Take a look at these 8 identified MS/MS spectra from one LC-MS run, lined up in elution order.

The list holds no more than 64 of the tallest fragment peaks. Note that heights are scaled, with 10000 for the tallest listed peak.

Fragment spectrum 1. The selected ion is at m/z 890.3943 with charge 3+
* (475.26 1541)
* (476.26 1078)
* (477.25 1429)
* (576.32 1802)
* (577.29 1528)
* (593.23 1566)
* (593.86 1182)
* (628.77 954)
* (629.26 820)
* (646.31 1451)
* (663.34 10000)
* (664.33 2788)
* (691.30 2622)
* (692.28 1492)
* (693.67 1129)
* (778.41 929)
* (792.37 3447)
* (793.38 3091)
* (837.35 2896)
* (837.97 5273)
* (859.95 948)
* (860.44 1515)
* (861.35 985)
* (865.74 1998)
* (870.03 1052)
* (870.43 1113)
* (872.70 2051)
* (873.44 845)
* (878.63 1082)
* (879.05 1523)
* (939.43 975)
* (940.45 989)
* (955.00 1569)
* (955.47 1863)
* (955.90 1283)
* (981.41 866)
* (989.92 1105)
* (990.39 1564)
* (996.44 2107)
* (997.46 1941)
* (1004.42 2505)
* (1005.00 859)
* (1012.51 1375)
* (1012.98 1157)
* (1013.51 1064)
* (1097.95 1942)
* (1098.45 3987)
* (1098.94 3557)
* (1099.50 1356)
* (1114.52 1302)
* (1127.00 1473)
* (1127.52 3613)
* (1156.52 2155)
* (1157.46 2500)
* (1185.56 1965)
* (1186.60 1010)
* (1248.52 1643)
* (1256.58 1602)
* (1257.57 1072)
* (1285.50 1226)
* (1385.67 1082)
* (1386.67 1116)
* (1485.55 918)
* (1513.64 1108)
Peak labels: y4 = 475.26; b2 = 477.25; y5 = 576.32; b4 = 663.34; b4 M+1 = 664.33; y6 = 691.30; y6 M+1 = 692.28; b11++ = 693.67; y14++ = 778.41; y7 = 792.37; b13++ = 837.35; a6 = 860.44; b6-H2O = 870.43; y8 = 939.43; y17++ = 955.47; b16++ = 989.92; y9 = 996.44; y18++ = 1004.42; b18++ = 1098.45; b8 = 1114.52; y10 = 1156.52; b9 = 1185.56; b9 M+1 = 1186.60; b21++ = 1248.52; b10 = 1256.58; b10 M+1 = 1257.57; b11 = 1385.67; b11 M+1 = 1386.67; b12 = 1513.64
Call: [+304.2071]-GDGEPQPEAAEQC[+57.0215]GFTDTGNER
Reliability: 0.99
Source protein: Putative lipoprotein oligopeptide binding protein (KY5_1458c, A0A291Q4Q0)
Position in protein: 79-100
Taxon: Streptomyces formicae
Order taken from the database: G1-D2, G3-E4, Q6-E8, G19-E21

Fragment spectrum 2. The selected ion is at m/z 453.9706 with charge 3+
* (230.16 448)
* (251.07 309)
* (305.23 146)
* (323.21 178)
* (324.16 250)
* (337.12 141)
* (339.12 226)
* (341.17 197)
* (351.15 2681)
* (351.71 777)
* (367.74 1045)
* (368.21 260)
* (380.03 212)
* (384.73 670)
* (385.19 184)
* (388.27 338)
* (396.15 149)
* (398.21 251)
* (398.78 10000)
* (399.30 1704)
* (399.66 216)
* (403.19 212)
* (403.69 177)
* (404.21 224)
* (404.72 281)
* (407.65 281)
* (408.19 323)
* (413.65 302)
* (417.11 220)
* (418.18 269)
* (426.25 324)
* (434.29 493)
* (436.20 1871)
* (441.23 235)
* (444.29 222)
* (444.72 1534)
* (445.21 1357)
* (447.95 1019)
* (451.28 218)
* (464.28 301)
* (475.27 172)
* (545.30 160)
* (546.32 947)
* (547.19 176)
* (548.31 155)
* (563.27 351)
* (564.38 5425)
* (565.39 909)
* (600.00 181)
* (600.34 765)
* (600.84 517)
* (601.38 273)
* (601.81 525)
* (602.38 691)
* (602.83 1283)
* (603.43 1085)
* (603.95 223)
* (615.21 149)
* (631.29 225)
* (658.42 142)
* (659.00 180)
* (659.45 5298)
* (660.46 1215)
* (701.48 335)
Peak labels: y3++ = 351.15; b5++ = 398.78; b1 = 404.21; p-H2O+++ = 447.95; y1 = 451.28; b3 = 546.32; b3 M+1 = 547.19; y2 = 564.38; y2 M+1 = 565.39; b4 = 659.45; b4 M+1 = 660.46; y3 = 701.48
Call: [+304.2071]-VAALHLK[+304.2071]
Reliability: 0.99
Source protein: Xylose isomerase domain protein TIM barrel (KY5_0819, A0A291Q2X0)
Position in protein: 187-193
Taxon: Streptomyces formicae
Order taken from the database: none

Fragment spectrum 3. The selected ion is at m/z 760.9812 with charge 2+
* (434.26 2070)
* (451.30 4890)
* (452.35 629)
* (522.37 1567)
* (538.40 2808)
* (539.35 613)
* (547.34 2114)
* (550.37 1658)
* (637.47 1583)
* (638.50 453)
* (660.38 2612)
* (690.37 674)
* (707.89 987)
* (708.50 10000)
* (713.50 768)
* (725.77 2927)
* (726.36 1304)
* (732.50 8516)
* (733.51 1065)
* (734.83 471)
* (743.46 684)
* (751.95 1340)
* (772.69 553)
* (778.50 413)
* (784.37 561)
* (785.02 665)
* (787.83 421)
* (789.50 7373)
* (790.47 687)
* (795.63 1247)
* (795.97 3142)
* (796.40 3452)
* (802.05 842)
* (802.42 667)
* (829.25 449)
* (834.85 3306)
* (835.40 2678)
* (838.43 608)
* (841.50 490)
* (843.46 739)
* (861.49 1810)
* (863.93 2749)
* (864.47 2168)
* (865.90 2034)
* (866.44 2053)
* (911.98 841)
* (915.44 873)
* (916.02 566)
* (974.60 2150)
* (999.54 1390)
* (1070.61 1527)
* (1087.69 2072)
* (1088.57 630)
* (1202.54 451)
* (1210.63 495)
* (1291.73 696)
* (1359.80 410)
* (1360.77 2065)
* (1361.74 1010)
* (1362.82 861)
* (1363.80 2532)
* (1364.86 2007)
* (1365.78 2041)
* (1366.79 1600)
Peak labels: b1 = 434.26; y1 = 451.30; y1 M+1 = 452.35; y2 = 522.37; b2 = 547.34; b3 = 660.38; y4 = 732.50; y4 M+1 = 733.51; p-H2O++ = 751.95; b4 = 789.50; b4 M+1 = 790.47; y5-H2O = 843.46; y5 = 861.49; y6 = 974.60; b6 = 999.54; b7 = 1070.61; y7 = 1087.69; y7 M+1 = 1088.57
Call: [+304.2071]-EILEPIAK[+304.2071]
Reliability: 0.99
Source protein: Serine--tRNA ligase (serS, A0A291QC04)
Position in protein: 418-425
Taxon: Streptomyces formicae
Order taken from the database: P5-I6

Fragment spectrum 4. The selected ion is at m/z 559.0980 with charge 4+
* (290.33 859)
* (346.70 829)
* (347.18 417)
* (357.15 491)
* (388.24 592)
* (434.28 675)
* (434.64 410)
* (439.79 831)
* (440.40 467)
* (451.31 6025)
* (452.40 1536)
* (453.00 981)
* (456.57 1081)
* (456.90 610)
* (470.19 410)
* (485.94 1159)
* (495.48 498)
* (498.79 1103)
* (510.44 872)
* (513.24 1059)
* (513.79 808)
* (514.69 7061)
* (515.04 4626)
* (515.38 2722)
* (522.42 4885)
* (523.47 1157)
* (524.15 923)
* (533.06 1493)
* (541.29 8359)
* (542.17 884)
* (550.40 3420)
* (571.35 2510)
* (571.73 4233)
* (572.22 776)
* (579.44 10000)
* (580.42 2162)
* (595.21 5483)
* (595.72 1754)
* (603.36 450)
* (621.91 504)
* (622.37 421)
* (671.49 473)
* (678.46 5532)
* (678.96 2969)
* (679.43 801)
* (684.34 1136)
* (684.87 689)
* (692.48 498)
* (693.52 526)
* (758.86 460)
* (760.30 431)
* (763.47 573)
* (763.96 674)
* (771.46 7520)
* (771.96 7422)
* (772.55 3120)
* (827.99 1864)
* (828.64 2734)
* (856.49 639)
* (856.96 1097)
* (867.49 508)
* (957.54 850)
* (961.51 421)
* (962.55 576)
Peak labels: y3++ = 290.33; y5++ = 439.79; y1 = 451.31; y1 M+1 = 452.40; y2 = 522.42; y2 M+1 = 523.47; y3 = 579.44; y3 M+1 = 580.42; b8++ = 621.91; b9++ = 678.46; y4 = 692.48; b10++ = 771.46; b11++ = 827.99; b12++ = 856.96
Call: [+304.2071]-TTLRPQQIIWLGAK[+304.2071]
Reliability: 0.90
Source protein: Hydrolase (KY5_8030, A0A291QN98)
Position in protein: 150-163
Taxon: Streptomyces formicae
Order taken from the database: T1-I8

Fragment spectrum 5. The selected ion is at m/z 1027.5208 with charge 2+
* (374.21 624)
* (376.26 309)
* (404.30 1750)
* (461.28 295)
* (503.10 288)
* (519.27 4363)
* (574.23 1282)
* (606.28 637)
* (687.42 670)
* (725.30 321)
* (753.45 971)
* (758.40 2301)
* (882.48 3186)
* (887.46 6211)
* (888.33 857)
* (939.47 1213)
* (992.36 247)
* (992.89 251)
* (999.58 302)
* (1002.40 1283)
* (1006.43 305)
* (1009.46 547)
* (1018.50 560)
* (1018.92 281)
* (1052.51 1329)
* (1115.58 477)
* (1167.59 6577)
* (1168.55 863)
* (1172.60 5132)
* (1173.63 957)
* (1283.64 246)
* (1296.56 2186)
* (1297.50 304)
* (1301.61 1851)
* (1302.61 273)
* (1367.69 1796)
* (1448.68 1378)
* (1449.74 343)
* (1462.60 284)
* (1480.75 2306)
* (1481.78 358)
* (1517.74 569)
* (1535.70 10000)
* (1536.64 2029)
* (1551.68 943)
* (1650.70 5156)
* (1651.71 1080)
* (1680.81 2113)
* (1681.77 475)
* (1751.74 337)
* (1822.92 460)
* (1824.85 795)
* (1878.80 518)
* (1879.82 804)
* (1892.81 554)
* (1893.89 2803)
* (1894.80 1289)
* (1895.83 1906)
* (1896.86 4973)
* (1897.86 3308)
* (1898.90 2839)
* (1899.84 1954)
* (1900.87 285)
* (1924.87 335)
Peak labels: y3 = 374.21; a1 = 376.26; b1 = 404.30; y4 = 503.10; b2 = 519.27; y5 = 574.23; b3 = 606.28; y6 = 687.42; b4 = 753.45; y7 = 758.40; b5 = 882.48; y8 = 887.46; y8 M+1 = 888.33; b6 = 939.47; y9 = 1002.40; p-H2O++ = 1018.50; b7 = 1052.51; y10 = 1115.58; b8 = 1167.59; b8 M+1 = 1168.55; y11 = 1172.60; y11 M+1 = 1173.63; y12-H2O = 1283.64; b9 = 1296.56; b9 M+1 = 1297.50; y12 = 1301.61; y12 M+1 = 1302.61; b10 = 1367.69; y13 = 1448.68; y13 M+1 = 1449.74; b11-H2O = 1462.60; b11 = 1480.75; b11 M+1 = 1481.78; y14-H2O = 1517.74; y14 = 1535.70; y14 M+1 = 1536.64; b12 = 1551.68; y15 = 1650.70; y15 M+1 = 1651.71; b13 = 1680.81; b13 M+1 = 1681.77; b14 = 1751.74; b15 = 1879.82
Call: [+304.2071]-VDSFEGLDEAIAEAQR
Reliability: 0.99
Source protein: D-alanine--D-alanine ligase (ddl, A0A291QGW7)
Position in protein: 232-247
Taxon: Streptomyces formicae
Order taken from the database: none

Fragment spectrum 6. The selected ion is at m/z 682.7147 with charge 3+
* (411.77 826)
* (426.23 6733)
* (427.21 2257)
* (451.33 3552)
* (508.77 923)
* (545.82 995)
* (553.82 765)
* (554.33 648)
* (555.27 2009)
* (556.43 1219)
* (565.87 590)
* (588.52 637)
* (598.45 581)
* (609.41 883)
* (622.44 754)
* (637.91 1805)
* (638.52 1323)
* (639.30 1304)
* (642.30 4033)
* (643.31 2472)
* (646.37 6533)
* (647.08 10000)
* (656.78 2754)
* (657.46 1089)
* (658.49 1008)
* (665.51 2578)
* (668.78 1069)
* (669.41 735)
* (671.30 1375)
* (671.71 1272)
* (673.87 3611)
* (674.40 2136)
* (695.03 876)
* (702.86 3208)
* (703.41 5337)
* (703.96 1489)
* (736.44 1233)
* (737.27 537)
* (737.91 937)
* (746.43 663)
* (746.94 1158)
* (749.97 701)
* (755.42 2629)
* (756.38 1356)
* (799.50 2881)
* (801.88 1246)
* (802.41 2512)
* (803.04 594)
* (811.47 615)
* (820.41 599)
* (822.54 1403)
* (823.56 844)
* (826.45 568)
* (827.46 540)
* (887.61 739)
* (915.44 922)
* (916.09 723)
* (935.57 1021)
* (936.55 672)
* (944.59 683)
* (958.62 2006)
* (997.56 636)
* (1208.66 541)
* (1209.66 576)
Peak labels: y4 = 426.23; y4 M+1 = 427.21; b8++ = 553.82; y5 = 555.27; y6 = 642.30; b10++ = 646.37; b4-H2O = 657.46; b11++ = 703.41; b12++ = 746.43; y7 = 755.42; y7 M+1 = 756.38; b5 = 822.54; b5 M+1 = 823.56; y8 = 826.45; b6 = 935.57; y10 = 997.56
Call: [+304.2071]-ALSVFLNGNAISEPGPR
Reliability: 0.99
Source protein: Glycogen debranching enzyme (KY5_6311c, A0A291QHX7)
Position in protein: 614-630
Taxon: Streptomyces formicae
Order taken from the database: A1-F5, P14-R17

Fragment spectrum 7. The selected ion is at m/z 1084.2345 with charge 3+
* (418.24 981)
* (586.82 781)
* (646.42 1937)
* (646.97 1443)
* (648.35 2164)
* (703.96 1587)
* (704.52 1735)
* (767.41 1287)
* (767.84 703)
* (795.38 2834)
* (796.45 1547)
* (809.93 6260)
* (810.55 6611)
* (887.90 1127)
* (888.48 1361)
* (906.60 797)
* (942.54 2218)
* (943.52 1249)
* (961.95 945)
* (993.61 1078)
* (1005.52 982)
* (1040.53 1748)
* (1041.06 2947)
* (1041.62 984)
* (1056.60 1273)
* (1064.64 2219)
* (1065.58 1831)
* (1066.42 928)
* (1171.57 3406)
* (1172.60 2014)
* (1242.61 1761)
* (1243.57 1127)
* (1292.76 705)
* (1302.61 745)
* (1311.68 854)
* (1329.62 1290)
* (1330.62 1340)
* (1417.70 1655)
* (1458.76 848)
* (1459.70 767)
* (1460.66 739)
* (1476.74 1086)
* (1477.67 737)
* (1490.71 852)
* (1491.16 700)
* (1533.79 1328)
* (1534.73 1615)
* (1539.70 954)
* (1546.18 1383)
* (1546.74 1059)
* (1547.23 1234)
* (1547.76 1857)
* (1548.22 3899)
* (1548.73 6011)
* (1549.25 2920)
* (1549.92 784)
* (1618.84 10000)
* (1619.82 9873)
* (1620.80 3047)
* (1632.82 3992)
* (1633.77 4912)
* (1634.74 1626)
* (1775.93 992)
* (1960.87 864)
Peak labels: b1 = 418.24; y9++ = 646.42; b3 = 648.35; y10++ = 703.96; y3 = 704.52; b11++ = 767.84; b4 = 795.38; b4 M+1 = 796.45; y12++ = 809.93; y14++ = 887.90; y5 = 906.60; b5 = 942.54; b5 M+1 = 943.52; y15++ = 961.95; y6 = 993.61; y16++ = 1005.52; y17++ = 1040.53; b6 = 1056.60; y7 = 1064.64; y7 M+1 = 1065.58; b7 = 1171.57; b7 M+1 = 1172.60; b8 = 1242.61; b8 M+1 = 1243.57; y21++ = 1302.61; b9-H2O = 1311.68; b9 = 1329.62; b9 M+1 = 1330.62; y23++ = 1417.70; b10-H2O = 1458.76; b10 = 1476.74; b10 M+1 = 1477.67; b22++ = 1490.71; b11 = 1533.79; y12 = 1618.84; y12 M+1 = 1619.82; b12 = 1632.82; b12 M+1 = 1633.77
Call: [+304.2071]-LTEFFNDASFGVPDDQVASTTK[+304.2071]PR
Reliability: 0.99
Source protein: Putative penicillin acylase (KY5_1558c, A0A291Q500)
Position in protein: 106-129
Taxon: Streptomyces formicae
Order taken from the database: T2-E3, P13-D14, Q16-V17, P23-R24

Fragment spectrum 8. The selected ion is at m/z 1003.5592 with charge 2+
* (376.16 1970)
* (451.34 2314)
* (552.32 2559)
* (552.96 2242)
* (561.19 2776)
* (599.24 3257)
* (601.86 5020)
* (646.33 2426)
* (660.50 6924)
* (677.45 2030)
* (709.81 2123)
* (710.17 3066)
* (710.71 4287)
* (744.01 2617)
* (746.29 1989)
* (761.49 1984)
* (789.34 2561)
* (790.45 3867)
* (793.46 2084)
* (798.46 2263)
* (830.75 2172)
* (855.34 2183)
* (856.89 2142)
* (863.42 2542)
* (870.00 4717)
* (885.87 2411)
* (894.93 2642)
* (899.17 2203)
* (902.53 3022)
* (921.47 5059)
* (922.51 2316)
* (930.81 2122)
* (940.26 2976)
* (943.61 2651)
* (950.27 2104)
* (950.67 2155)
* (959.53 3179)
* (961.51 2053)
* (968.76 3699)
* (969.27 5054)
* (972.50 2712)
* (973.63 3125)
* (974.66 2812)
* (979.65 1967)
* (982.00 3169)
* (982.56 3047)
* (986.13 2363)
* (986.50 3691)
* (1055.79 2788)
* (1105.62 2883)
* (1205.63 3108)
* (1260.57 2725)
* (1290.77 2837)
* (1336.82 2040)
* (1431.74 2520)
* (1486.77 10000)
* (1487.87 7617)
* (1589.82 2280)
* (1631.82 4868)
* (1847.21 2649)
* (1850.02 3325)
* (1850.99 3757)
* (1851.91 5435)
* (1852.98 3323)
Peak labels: b1 = 376.16; y8++ = 451.34; b4 = 677.45; b5 = 790.45; b6 = 921.47; b6 M+1 = 922.51; y9 = 972.50; b8 = 1105.62
Call: [+304.2071]-AAETLMLAVMQGLTPR
Reliability: 0.90
Source protein: RNA methyltransferase, TrmA family (KY5_6029, A0A291QHQ1)
Position in protein: 291-306
Taxon: Streptomyces formicae
Order taken from the database: A2-T4, V9-R16

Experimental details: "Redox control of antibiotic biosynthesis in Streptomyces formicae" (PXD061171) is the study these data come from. Sample from Streptomyces formicae. Experimental condition: material: whole-cell biomass; medium: SFM agar; time: 5 days growth. The digesting enzyme was trypsin. Setup: Orbitrap Eclipse, CID. Low-resolution MS/MS; allow 0.5 m/z on fragment masses.